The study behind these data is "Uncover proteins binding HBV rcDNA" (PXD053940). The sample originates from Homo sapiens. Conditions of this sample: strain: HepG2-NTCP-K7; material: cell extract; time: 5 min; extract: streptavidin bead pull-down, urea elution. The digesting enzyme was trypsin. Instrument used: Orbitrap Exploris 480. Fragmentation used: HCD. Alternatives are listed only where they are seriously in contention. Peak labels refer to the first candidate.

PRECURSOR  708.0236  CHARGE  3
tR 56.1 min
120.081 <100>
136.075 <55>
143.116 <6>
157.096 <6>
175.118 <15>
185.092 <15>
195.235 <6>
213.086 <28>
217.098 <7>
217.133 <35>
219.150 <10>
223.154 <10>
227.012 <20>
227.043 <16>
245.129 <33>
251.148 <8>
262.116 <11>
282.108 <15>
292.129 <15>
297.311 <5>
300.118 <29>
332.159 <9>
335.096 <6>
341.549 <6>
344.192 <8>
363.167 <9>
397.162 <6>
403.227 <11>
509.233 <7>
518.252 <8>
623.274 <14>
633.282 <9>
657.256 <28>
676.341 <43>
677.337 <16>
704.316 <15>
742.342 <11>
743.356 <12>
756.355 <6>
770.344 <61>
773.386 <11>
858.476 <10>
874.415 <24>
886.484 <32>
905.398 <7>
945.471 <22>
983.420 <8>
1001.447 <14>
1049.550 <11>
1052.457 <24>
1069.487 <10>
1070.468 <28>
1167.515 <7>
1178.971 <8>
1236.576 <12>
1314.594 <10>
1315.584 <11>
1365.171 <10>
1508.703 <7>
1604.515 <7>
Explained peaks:
| m/z | ion |
|---|---|
| 120.081 | b2-NH3^2 |
| 136.075 | immonium Y |
| 676.341 | b6 |
| 886.484 | b8 |
| 874.415 | y8 |
| 945.471 | y9 |
| 704.316 | y6 |
| 175.118 | y1 |
| 1236.576 | y11 |
| 403.227 | y3 |
| 773.386 | b7 |
| 1049.550 | b9 |
| 858.476 | a8 |
| 633.282 | y5 |
| 363.167 | internal-YQA |
| 518.252 | y4 |
| 756.355 | b7-NH3 |
Best hit: RVSFADPIYQAGLADDIDR
ID confidence: confident, 99%
Competing matches: n/a
Modifications: none
Chemical formula: C93H144N26O31
Calculated monoisotopic mass: 2121.0491 Da
Cleavages seen: 11 of 18
From protein: Telomere-associated protein RIF1 (RIF1, Q5UIP0)
Organism: Homo sapiens
Measured neutral mass: 2121.049 Da